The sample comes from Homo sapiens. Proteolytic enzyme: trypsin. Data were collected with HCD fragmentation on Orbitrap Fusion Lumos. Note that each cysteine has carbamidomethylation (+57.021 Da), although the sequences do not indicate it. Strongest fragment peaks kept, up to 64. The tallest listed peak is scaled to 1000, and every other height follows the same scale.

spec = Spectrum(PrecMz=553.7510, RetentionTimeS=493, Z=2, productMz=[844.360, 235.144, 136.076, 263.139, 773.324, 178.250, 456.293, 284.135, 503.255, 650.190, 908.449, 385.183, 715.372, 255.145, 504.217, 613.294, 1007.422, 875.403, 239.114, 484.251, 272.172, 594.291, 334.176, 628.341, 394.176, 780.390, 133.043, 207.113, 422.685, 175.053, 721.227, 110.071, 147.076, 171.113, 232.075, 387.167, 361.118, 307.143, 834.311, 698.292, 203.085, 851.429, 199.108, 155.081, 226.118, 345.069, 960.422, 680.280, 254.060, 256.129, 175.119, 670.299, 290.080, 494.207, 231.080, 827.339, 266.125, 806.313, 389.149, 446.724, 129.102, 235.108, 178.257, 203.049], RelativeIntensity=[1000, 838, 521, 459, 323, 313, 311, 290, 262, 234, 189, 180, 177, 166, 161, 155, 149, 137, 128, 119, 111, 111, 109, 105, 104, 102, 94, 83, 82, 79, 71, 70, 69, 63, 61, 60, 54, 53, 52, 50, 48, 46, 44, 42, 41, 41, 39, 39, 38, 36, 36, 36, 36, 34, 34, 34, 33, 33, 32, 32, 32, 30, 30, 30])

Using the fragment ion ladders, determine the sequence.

Precursor m/z 553.7510, charge 2+, neutral mass 1105.487 Da.

From the C-terminus, the y series, with water plus one proton (19.018) as its origin:
y1 147.076: +128.058 = Q
y2 284.135: +137.059 = H
y3 385.183: +101.048 = T
y4 484.251: +99.068 = V
y5 613.294: +129.043 = E
y6 773.324: +160.030 = C(+57.02)
y7 844.360: +71.036 = A
y8 1007.422: +163.062 = Y
The whole peptide (MH+) lies 99.07 above the last y ion, matching V

b ladder from the N-terminus, baseline proton = 1.007:
b2 263.139: +262.132 = maybe V + Y; order not shown
b3 334.176: +71.037 = A
b4 494.207: +160.031 = C(+57.02)
b? 960.422: +466.215 = a gap that this step does not resolve
From the last b ion to the whole peptide (MH+, less water): 128.06 = Q

Assigned peptide VYACEVTHQ, theoretical mass 1105.486 Da.

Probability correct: 0.99
Peaks accounted for:
m/z 110.071: immonium H
m/z 133.043: immonium C(cam)
m/z 136.076: immonium Y
m/z 147.076: y1
m/z 207.113: internal YA-CO
m/z 232.075: internal AC
m/z 235.108: internal YA
m/z 235.144: a2
m/z 239.114: internal TH
m/z 263.139: b2
m/z 266.125: y2-H2O
m/z 284.135: y2
m/z 290.080: internal CE
m/z 334.176: b3
m/z 361.118: internal ACE
m/z 385.183: y3
m/z 387.167: y6++
m/z 389.149: internal CEV
m/z 422.685: y7++
m/z 484.251: y4
m/z 494.207: b4
m/z 504.217: y8++
m/z 613.294: y5
m/z 773.324: y6
m/z 827.339: y7-NH3
m/z 844.360: y7
m/z 960.422: b8
m/z 1007.422: y8